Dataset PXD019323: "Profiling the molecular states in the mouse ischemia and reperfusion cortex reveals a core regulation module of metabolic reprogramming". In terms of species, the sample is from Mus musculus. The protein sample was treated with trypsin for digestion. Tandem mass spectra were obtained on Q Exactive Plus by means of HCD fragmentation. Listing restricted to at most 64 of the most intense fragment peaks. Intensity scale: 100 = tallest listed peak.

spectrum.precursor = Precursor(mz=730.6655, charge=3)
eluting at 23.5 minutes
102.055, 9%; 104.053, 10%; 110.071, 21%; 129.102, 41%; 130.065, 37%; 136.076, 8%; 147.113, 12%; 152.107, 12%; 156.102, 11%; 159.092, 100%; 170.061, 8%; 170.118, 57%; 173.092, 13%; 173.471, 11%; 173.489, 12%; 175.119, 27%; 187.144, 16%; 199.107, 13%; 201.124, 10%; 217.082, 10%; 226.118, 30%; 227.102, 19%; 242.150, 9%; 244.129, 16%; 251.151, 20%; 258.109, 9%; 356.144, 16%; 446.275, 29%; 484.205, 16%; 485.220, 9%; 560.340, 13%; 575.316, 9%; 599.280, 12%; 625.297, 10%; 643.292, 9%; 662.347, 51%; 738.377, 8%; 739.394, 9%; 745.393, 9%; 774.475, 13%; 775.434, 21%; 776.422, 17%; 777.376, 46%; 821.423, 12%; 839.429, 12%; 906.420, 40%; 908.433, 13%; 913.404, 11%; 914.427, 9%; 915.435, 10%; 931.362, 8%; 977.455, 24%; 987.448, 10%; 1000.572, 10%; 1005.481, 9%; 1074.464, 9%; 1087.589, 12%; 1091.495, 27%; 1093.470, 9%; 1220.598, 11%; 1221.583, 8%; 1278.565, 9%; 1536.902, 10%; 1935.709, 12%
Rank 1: DKPEEQWWNAEDSEGK(hib)R [90%]
Mods: hydroxyisobutyrylation on K16; Theoretical neutral mass: 2188.9661 Da; Error: +3.9 ppm; Source protein: Adapter molecule crk (Crk, Q64010); Observed mass: 2188.975 Da; Order taken from the database: D1-K2, P3-W7, G15-K16
Peak identities: 175.119 = y1, 446.275 = y3, 575.316 = y4, 662.347 = y5, 777.376 = y6, 906.420 = y7, 977.455 = y8, 1091.495 = y9, 244.129 = b2, 913.404 = b7, 1074.464 = y9-NH3, 226.118 = b2-H2O, 227.102 = b2-NH3, 356.144 = internal PEE, 484.205 = internal PEEQ, 102.055 = imm. E, 159.092 = imm. W